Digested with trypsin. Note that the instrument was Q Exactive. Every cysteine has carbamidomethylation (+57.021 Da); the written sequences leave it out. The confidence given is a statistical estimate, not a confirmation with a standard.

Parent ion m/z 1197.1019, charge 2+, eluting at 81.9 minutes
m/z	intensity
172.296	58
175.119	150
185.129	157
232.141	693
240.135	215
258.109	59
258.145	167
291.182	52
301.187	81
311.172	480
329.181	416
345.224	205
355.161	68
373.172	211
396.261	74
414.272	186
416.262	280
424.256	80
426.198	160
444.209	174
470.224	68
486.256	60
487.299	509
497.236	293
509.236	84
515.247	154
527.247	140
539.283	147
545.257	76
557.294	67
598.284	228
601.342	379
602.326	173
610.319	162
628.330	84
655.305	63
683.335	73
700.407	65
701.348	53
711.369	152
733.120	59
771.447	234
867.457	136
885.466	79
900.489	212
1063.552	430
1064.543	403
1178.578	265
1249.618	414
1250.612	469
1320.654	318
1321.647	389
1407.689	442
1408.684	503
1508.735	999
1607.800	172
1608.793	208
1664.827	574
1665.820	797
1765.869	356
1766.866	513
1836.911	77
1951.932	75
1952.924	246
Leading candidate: no confident match
Observed mass: 2392.189 Da